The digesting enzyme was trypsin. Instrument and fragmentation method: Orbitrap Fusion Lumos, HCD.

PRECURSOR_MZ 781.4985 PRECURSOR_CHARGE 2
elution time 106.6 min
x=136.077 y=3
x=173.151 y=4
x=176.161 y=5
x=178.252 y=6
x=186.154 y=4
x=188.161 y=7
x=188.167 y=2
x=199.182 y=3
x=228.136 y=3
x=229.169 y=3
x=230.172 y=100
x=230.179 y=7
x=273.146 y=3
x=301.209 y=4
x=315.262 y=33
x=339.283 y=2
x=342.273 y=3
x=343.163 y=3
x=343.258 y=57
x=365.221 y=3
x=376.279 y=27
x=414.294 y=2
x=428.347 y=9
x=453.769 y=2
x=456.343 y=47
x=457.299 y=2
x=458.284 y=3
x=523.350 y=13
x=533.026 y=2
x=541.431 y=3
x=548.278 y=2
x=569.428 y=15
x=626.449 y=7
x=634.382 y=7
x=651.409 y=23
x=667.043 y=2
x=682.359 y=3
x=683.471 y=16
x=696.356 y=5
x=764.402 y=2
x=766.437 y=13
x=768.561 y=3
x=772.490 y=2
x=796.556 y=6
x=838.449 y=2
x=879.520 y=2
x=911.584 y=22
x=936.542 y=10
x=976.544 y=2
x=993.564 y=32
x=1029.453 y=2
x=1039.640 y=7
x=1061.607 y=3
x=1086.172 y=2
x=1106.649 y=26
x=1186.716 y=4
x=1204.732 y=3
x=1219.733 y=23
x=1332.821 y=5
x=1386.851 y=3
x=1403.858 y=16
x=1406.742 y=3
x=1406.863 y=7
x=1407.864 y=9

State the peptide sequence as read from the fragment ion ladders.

A precursor at m/z 781.4985 with charge 2+ means a neutral mass of 1560.982 Da.

y ladder as read from the C-terminus, with water plus a proton (19.018) as the base:
y1 376.279: +357.261 = K(+229.16)
y2 523.350: +147.071 = F
y3 651.409: +128.059 = Q
y4 766.437: +115.028 = D
y5 879.520: +113.083 = L/I
y6 936.542: +57.022 = G
y7 993.564: +57.022 = G
y8 1106.649: +113.085 = L/I
y9 1219.733: +113.084 = L/I
Interval from the last y ion to the full peptide (MH+): 342.26 = L/I with the terminal +229.16

b ions read from the N-terminal end; the starting point is a proton (1.007):
b1 343.258: +342.251 = L/I with the terminal +229.16
b2 456.343: +113.085 = L/I
b3 569.428: +113.085 = L/I
b4 626.449: +57.021 = G
b5 683.471: +57.022 = G
b6 796.556: +113.085 = L/I
b7 911.584: +115.028 = D
b8 1039.640: +128.056 = Q
b9 1186.716: +147.076 = F
Subtract the last b ion from the whole peptide (MH+, less water): 357.26 = K(+229.16)

matched_peptide = (tmt)-IIIGGIDQFK(tmt); calculated_mass = 1560.965 Da. Telling L from I takes more than these masses.

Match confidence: 0.99
Fragment assignments:
mz,ion
230.172,cleaved tag
343.258,b1
456.343,b2
315.262,a1
993.564,y7
376.279,y1
1106.649,y8
1219.733,y9
651.409,y3
911.584,b7
683.471,b5
569.428,b3
766.437,y4
523.350,y2
936.542,y6
428.347,a2
626.449,b4
1039.640,b8
634.382,y3-NH3
796.556,b6
1186.716,b9
541.431,a3
768.561,a6
343.163,internal GGID
228.136,internal IGG
772.490,prec-H2O^2
879.520,y5
976.544,y7-NH3